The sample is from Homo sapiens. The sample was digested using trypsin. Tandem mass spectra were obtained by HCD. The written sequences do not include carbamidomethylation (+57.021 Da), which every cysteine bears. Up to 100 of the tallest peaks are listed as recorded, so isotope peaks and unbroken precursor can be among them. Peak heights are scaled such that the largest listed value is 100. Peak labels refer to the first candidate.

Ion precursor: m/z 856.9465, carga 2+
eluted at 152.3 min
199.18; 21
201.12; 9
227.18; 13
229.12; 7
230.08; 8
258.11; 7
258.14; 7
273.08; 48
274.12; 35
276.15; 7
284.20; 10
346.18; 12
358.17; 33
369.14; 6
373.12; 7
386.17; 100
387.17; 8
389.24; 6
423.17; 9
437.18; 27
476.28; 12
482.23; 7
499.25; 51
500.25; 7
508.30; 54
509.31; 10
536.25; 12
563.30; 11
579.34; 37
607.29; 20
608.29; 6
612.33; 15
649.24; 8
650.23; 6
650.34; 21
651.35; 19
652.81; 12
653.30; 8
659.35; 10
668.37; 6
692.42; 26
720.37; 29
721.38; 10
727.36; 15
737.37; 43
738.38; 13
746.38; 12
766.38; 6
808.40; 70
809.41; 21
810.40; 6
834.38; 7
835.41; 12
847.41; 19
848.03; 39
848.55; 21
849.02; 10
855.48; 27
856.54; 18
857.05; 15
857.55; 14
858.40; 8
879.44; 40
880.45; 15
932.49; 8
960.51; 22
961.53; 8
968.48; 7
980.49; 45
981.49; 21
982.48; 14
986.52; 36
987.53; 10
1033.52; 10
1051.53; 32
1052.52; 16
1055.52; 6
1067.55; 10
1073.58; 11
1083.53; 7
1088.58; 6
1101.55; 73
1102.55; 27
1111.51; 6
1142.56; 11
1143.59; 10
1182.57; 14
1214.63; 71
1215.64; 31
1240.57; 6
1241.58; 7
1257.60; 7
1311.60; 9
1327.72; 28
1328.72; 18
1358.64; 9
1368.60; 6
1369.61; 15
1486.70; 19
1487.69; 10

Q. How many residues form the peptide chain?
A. It has 14 residues.

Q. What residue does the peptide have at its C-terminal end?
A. R = arginine.

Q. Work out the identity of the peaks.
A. 386.17 = b3, 1101.55 = y9, 1214.63 = y10, 508.30 = y4, 499.25 = b4, 273.08 = b2, 579.34 = y5, 986.52 = y8, 358.17 = a3, 1215.64 = y10 13C, 1327.72 = y11, 1102.55 = y9 13C, 692.42 = y6, 1328.72 = y11 13C, 612.33 = b5, 727.36 = b6, 987.53 = y8 13C, 509.31 = y4 13C, 1083.53 = y9-H2O, 500.25 = b4 13C, 482.23 = b4-NH3, 369.14 = b3-NH3

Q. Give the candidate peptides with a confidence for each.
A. [Carbamyl]-DNLLLDMYLAPHVR
ID confidence: 99%

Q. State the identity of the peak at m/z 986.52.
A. The peak at m/z 986.52 belongs to y8, i.e. the last 8 residues (MYLAPHVR), charge 1+.

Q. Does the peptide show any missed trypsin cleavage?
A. No, none.

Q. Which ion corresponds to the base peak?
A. The peak at m/z 386.17 is b3: the first 3 residues (DNL), charge 1+.

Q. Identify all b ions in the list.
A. b2, b3, b4, b5 and b6.